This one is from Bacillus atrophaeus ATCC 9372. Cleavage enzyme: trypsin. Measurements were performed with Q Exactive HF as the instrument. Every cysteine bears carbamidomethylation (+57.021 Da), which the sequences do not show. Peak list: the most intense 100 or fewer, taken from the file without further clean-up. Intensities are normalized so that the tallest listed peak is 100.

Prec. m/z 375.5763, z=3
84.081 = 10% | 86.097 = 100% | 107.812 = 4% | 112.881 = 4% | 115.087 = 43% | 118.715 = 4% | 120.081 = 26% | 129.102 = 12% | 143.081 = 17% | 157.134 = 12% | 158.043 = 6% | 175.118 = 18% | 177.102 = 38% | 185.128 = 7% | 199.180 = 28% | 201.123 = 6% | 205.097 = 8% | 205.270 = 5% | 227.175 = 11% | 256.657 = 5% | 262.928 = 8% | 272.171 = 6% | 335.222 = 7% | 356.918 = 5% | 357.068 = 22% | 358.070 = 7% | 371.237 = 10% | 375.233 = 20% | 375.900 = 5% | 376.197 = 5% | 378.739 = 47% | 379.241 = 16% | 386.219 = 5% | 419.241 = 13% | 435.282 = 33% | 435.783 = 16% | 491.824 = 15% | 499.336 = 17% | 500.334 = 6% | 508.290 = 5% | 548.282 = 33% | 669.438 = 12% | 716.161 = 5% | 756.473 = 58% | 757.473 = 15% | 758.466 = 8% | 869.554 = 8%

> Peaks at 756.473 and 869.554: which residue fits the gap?
Subtraction gives 113.081, which matches the residue mass of leucine or isoleucine (L/I) (113.084).

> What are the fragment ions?
| m/z | ion |
|---|---|
| 86.10 | immonium L/I |
| 756.47 | y7 |
| 378.74 | y7++ |
| 115.09 | a2 |
| 435.28 | y8++ |
| 199.18 | internal LI-CO |
| 175.12 | y1 |
| 143.08 | b2 |
| 499.34 | y4 |
| 435.78 | y8++ M+1 |
| 379.24 | y7++ M+1 |
| 757.47 | y7 M+1 |
| 491.82 | y9++ |
| 669.44 | y6 |
| 157.13 | internal AL-CO |
| 227.18 | internal LI |
| 84.08 | immonium K-NH3 |
| 371.24 | y3 |
| 869.55 | y8 |
| 185.13 | internal AL |
| 335.22 | y6++ |
| 201.12 | internal IS |
| 272.17 | y2 |

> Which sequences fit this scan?
AALISGIKVPR [0.99]

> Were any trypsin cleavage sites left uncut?
Cleavage did not occur after K8; the total is 1.

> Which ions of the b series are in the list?
b2.

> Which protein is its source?
Ribose ABC transporter permease (BATR1942_15880, A0ABM5M1Y2), residues 207 to 217.